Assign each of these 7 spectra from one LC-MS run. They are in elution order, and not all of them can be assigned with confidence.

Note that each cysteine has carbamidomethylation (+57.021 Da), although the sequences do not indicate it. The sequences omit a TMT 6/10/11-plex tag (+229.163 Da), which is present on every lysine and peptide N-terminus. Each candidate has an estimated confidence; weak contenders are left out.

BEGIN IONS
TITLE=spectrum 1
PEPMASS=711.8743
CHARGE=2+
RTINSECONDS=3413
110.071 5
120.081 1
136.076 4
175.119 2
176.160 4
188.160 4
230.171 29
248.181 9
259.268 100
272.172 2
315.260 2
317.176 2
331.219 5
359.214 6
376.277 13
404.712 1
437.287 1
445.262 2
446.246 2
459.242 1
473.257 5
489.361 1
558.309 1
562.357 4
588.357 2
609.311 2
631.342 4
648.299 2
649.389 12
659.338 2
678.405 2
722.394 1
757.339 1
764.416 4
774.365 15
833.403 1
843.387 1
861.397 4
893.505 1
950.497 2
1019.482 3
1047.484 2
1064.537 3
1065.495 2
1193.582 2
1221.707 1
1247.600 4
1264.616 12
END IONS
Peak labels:
- 376.28: y1
- 562.36: y2
- 649.39: y3
- 764.42: y4
- 950.50: y5
- 1064.54: y6
- 359.21: b1
- 473.26: b2
- 659.34: b3
- 774.37: b4
- 861.40: b5
- 1047.48: b6
- 757.34: b4-NH3
- 843.39: b5-H2O
- 331.22: a1
- 445.26: a2
- 631.34: a3
- 833.40: a5
- 1019.48: a6
- 230.17: intact tag
Peptide: ENWDSWK
Assignment confidence: confident
Competing matches: none found
Mass error: -0.3 ppm | Intensity explained: 40% | Neutral mass: 1421.734 Da | Residues whose order the peaks leave open: none

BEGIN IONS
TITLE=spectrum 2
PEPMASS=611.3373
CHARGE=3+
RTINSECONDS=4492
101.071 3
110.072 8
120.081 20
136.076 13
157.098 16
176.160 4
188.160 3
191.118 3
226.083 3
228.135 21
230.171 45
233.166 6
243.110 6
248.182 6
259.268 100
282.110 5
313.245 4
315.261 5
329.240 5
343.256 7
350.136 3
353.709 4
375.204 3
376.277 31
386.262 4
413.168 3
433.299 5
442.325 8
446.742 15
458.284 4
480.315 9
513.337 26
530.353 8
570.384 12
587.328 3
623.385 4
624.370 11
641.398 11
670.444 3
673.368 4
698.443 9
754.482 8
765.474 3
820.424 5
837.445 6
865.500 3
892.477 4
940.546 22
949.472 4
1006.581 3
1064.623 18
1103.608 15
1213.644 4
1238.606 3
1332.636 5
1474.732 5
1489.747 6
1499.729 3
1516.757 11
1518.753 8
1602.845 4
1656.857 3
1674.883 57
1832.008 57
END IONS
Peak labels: no assignments
Peptide: unidentified
Neutral mass: 1830.990 Da

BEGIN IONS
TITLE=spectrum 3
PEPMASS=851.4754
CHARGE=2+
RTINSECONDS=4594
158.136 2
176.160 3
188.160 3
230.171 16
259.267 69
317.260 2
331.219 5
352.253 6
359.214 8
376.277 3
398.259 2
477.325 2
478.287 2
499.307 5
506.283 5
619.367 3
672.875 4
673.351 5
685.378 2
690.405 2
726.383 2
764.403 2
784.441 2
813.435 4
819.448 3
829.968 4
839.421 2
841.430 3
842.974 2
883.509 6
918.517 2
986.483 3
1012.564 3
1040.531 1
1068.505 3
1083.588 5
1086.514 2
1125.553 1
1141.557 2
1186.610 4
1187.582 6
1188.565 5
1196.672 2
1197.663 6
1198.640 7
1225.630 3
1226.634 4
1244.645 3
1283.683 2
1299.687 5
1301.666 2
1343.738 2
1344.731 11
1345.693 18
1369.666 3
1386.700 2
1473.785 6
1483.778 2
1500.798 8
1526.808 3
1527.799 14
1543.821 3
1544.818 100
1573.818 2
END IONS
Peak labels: no assignments
Peptide: no reliable match
Neutral mass: 1700.936 Da

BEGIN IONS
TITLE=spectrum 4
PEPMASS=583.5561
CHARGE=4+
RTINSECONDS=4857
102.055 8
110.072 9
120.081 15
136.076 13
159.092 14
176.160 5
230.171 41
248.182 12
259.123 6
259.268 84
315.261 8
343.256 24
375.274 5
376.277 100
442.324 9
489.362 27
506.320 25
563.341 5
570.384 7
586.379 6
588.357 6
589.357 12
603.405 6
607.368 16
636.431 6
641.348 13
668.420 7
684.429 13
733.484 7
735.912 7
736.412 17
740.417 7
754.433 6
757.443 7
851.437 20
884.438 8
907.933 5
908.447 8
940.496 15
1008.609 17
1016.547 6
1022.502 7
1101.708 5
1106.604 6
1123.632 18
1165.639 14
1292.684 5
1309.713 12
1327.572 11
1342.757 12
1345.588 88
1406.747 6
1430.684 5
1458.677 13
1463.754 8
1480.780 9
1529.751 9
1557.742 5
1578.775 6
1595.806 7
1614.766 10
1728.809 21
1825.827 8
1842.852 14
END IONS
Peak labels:
- 376.28: y1
- 489.36: y2
- 603.41: y3
- 1123.63: y8
- 1309.71: y9
- 1480.78: y11
- 1595.81: y12
- 343.26: b1
- 506.32: b2
- 607.37: b3
- 736.41: b4
- 851.44: b5
- 1022.50: b7
- 1345.59: b9
- 1458.68: b10
- 1557.74: b11
- 1614.77: b12
- 1728.81: b13
- 1842.85: b14
- 586.38: y3-NH3
- 757.44: y5-NH3
- 1106.60: y8-NH3
- 1292.68: y9-NH3
- 1463.75: y11-NH3
- 1578.78: y12-NH3
- 589.36: b3-H2O
- 1327.57: b9-H2O
- 1825.83: b14-NH3
- 315.26: a1
- 1430.68: a10
- 1529.75: a11
- 102.06: immonium E
- 136.08: immonium Y
- 159.09: immonium W
- 230.17: intact tag
Peptide: LYTEDGNWDLVGNNLK and a sodium ion in place of a proton (+21.982 Da), position not fixed by the fragments
Assignment confidence: probable
Competing matches: none found
Neutral mass: 2330.195 Da

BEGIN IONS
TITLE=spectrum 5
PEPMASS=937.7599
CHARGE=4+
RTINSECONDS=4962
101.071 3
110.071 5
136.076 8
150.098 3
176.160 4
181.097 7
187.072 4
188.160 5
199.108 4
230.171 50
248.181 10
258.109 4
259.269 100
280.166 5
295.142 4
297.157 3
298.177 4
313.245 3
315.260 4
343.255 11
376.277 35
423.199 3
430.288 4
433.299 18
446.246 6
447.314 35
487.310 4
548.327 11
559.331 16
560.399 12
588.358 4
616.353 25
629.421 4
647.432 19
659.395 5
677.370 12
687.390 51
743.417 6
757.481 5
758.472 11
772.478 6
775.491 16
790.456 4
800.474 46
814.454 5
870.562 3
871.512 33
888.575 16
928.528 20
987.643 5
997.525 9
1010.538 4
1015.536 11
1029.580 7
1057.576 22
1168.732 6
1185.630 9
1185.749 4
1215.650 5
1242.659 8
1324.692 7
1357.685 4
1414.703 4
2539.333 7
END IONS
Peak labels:
- 376.28: y1
- 433.30: y2
- 548.33: y3
- 677.37: y4
- 790.46: y5
- 1010.54: y7
- 446.25: b2
- 559.33: b3
- 743.42: b5
- 1015.54: b8
- 1215.65: b10
- 2539.33: b20
- 997.53: b8-H2O
- 280.17: internal LPS-H2O
- 298.18: internal LPS
- 588.36: internal TEK
- 814.45: internal PETEK
- 101.07: immonium Q
- 136.08: immonium Y
- 230.17: intact tag
Peptide: SELPSGQSLSPETEKPNALDVVGYIEN[Deamidated]GK as its M+1 isotope
Assignment confidence: probable
Competing matches: none found
Intensity explained: 28% | Neutral mass: 3747.010 Da (M+1 peak) | Residues whose order the peaks leave open: S1-E2, P4-S5, G6-S8, L9-S10, P11-D20, G23-Y24

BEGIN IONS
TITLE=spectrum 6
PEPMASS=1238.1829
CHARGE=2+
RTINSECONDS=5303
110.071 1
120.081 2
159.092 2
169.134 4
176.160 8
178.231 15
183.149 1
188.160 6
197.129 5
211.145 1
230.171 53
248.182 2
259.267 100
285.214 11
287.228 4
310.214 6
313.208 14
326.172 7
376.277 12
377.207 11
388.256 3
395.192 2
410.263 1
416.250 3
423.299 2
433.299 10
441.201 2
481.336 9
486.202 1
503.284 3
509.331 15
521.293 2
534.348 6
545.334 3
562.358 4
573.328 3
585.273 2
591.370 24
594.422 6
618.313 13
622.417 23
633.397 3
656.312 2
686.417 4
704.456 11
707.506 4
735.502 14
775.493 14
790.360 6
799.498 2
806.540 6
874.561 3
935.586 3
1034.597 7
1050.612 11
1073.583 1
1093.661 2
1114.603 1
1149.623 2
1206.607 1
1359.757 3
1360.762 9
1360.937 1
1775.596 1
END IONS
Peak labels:
- 376.28: y1
- 433.30: y2
- 534.35: y3
- 591.37: y4
- 704.46: y5
- 775.49: y6
- 874.56: y7
- 1034.60: y8
- 1149.62: y9
- 1359.76: y11
- 377.21: b1
- 573.33: b3
- 686.42: b4
- 799.50: b5
- 1114.60: b8
- 410.26: b2-CH4SO
- 509.33: b3-CH4SO
- 622.42: b4-CH4SO
- 735.50: b5-CH4SO
- 806.54: b6-CH4SO
- 935.59: b7-CH4SO
- 1050.61: b8-CH4SO
- 545.33: a3
- 310.21: internal PVL
- 326.17: internal DPL
- 423.30: internal PVLI
- 441.20: internal DPLD
- 486.20: internal PLDC
- 585.27: internal PLDCV
- 656.31: internal PLDCVA
- 230.17: intact tag
- 1360.76: y11 iso1
Peptide: M[Oxidation]PVLIAEDPLDCVAIGTGK as its M+2 isotope
Assignment confidence: confident
Competing matches: none found
Intensity explained: 53% | Neutral mass: 2474.351 Da (M+2 peak) | Residues whose order the peaks leave open: P2-V3, A6-D8, P9-L10

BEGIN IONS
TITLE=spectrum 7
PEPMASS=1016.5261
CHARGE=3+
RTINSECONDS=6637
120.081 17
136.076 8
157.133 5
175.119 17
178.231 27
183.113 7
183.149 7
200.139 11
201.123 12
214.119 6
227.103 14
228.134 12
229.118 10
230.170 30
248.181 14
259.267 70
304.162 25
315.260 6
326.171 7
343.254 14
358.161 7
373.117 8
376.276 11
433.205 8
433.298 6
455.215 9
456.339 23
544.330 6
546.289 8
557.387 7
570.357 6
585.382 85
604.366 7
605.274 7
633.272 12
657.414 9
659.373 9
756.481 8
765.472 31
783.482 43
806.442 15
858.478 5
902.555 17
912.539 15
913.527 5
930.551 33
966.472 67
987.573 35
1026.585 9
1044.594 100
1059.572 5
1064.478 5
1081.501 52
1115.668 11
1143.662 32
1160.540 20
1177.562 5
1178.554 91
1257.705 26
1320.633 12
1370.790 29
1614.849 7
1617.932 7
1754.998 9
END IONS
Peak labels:
- 175.12: y1
- 304.16: y2
- 433.21: y3
- 546.29: y4
- 659.37: y5
- 806.44: y6
- 966.47: y7
- 1081.50: y8
- 1178.55: y9
- 1320.63: y11
- 343.25: b1
- 456.34: b2
- 585.38: b3
- 783.48: b5
- 930.55: b6
- 987.57: b7
- 1044.59: b8
- 1143.66: b9
- 1257.71: b10
- 1370.79: b11
- 1614.85: b13
- 1064.48: y8-NH3
- 1160.54: y9-H2O
- 765.47: b5-H2O
- 912.54: b6-H2O
- 1026.59: b8-H2O
- 315.26: a1
- 557.39: a3
- 902.56: a6
- 1115.67: a9
- 200.14: internal NL-CO
- 201.12: internal DI-CO
- 214.12: internal VN
- 227.10: internal EP
- 228.13: internal NL
- 229.12: internal DI
- 358.16: internal LED
- 373.12: internal PN[Deamidated]C
- 633.27: internal PN[Deamidated]CFI
- 120.08: immonium F
- 230.17: intact tag
Peptide: LLEPTFGGVNLEDIAAPN[Deamidated]CFIIEER
Assignment confidence: confident
Competing matches: none found
Mass error: +1.3 ppm | Intensity explained: 80% | Neutral mass: 3046.556 Da | Residues whose order the peaks leave open: P4-T5, E12-D13

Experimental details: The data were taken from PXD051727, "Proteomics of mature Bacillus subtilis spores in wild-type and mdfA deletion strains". The sample derives from Bacillus subtilis PY79. Sample conditions: strain: PY79; material: mature spores; extract: high pH reversed-phase peptide fraction; fraction: 4. Cleaved with trypsin. The data come from Orbitrap Fusion.